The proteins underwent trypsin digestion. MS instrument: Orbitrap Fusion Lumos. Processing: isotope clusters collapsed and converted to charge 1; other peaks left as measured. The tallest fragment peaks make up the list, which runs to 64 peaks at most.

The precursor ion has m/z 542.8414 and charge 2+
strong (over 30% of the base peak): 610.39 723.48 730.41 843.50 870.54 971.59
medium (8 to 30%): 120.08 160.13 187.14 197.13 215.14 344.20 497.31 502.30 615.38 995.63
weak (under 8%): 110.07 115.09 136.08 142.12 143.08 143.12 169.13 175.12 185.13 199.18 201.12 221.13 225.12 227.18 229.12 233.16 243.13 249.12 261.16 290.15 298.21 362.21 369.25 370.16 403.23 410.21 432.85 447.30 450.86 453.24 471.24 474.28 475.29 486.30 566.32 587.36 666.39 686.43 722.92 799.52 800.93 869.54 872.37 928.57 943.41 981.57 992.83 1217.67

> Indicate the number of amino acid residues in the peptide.
The peptide has 9 residues.

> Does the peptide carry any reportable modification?
Yes. Present: a heavy SILAC label on R9.

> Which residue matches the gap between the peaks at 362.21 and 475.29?
The residue mass of leucine or isoleucine (L/I) is 113.08, which matches the gap of 113.08.

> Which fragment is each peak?
y7 870.54; y5 610.39; y6 723.48; y8 971.59; b2 215.14; y4 497.31; a2 187.14; b3-H2O 344.20; F immonium 120.08; b2-H2O 197.13; FLLQ internal 502.30; FL-CO internal 233.16; b3 362.21; y1 185.13; y3 369.25; TF-CO internal 221.13; y2 298.21; b4 475.29; LL-CO internal 199.18; FL internal 261.16; y8 2+ 486.30; TF internal 249.12; LL internal 227.18; a4 447.30

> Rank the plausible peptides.
ITFLLQAIR[Label:13C(6)15N(4)]
Posterior probability: 0.99

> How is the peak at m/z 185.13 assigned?
The ion y1 gives the peak at m/z 185.13; it corresponds to the last residue (R), charge 1+.